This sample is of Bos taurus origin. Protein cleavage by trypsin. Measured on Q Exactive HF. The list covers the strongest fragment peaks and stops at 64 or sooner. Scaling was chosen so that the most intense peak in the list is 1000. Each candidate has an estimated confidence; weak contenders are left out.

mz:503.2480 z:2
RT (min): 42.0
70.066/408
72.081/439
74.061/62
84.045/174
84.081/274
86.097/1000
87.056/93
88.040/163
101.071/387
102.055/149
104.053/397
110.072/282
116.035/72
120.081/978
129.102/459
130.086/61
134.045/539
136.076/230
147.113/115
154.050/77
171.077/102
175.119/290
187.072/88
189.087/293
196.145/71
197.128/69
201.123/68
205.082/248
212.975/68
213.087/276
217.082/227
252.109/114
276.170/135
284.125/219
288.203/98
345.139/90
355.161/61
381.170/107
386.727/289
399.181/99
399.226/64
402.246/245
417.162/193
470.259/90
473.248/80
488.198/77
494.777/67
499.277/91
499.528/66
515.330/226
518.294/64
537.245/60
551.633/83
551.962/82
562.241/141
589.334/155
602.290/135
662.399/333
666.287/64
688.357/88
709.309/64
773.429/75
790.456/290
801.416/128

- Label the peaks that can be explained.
  70.066 = immonium P | 84.045 = immonium E-H2O | 84.081 = immonium K-NH3 | 86.097 = immonium L/I | 88.040 = immonium D | 102.055 = immonium E | 116.035 = y1-H2O | 120.081 = immonium F | 134.045 = y1 | 187.072 = y2-H2O | 205.082 = y2 | 276.170 = b2 | 284.125 = internal APD | 355.161 = internal APDA | 417.162 = y4 | 488.198 = y5 | 518.294 = b4 | 589.334 = b5 | 801.416 = b7

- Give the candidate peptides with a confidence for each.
  1) FKLEAPDAD, 98%